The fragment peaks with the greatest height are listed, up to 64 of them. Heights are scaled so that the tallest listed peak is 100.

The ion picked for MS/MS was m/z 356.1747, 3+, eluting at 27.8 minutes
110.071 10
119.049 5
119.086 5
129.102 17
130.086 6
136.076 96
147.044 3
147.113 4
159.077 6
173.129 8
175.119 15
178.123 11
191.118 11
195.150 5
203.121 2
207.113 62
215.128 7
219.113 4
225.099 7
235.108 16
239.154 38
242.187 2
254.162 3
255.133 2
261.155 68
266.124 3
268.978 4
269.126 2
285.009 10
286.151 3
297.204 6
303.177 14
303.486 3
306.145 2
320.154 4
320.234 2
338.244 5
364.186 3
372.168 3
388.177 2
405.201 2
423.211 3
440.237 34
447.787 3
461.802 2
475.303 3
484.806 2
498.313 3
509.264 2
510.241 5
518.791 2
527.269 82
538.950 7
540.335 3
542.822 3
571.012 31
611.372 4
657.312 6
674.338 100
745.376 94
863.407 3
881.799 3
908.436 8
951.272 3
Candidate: SAYAFSHQR
Assignment confidence: very strong, 99%
Mods: none
Molecular formula: C47H67N15O14
Explained intensity: 67%
Backbone bonds with an ion: 7 of 8
From protein: Phospholipid-transporting ATPase IC (ATP8B1, O43520)
Precursor neutral mass: 1065.502 Da
Annotated peaks:
* 175.119 = y1
* 303.177 = y2
* 440.237 = y3
* 527.269 = y4
* 674.338 = y5
* 745.376 = y6
* 908.436 = y7
* 303.486 = y7^3
* 159.077 = b2
* 286.151 = y2-NH3
* 423.211 = y3-NH3
* 509.264 = y4-H2O
* 510.241 = y4-NH3
* 255.133 = y4-H2O^2
* 657.312 = y5-NH3
* 364.186 = y6-H2O^2
* 191.118 = int AF-CO
* 207.113 = int AY-CO
* 219.113 = int AF
* 225.099 = int SH
* 235.108 = int AY
* 266.124 = int HQ
* 306.145 = int AYA
* 372.168 = int FSH
* 110.071 = Imm-H
* 136.076 = Imm-Y

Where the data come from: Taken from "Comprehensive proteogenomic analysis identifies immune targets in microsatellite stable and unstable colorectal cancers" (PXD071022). The material is from Homo sapiens. Experimental condition: material: primary tumor tissue (colon); clinical group: colorectal adenocarcinoma; extract: HLA class I peptides (W6/32 immunoprecipitation). There was no protease digestion in this experiment. The mass spectrometer used for acquisition was Orbitrap Ascend.